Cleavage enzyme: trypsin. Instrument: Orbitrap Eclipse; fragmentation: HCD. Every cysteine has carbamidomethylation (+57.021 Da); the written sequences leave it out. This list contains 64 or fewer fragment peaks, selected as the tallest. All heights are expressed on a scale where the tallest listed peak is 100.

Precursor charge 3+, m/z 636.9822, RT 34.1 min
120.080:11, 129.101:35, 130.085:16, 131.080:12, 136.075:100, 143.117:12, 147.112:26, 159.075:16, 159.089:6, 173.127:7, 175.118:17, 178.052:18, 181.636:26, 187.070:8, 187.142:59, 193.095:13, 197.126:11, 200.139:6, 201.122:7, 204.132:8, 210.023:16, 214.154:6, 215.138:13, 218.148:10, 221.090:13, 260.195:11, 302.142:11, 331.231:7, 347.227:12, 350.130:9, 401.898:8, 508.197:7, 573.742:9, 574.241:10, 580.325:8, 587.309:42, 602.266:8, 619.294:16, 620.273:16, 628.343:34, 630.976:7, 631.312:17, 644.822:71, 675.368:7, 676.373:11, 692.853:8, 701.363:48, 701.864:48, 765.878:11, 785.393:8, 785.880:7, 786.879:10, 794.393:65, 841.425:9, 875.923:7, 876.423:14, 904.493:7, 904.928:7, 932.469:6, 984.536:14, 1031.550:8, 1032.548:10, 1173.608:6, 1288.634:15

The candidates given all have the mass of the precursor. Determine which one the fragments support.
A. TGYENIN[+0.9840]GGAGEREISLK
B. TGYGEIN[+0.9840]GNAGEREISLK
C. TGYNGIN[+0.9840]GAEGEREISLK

B, peptide TGYGEIN[+0.9840]GNAGEREISLK. Counting the matched b and y ions gives 6 for A, 13 for B and 6 for C.

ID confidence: confident
Peak identities:
ion	m/z
y1 +K	147.11
y2 +L	260.20
y3 +S	347.23
y11	1173.61
y11^2	587.31
y12 +N[+0.9840]	1288.63
y12^2	644.82
y13^2 +I	701.36
y14^2 +E	765.88
y15^2 +G	794.39
y16^2 +Y	875.92
b2 +TG	159.08
b5 +YGE	508.20
y1-H2O	129.10
y1-NH3	130.09
y9-H2O	984.54
y13-NH3^2	692.85
y15-H2O^2	785.39
y15-NH3^2	785.88
a2	131.08
precursor-H2O^3	630.98
internal IS-CO	173.13
internal GE	187.07
internal GY-CO	193.10
internal IS	201.12
internal GY	221.09
internal YGE	350.13
immonium Y	136.08
y13^2 iso1	701.86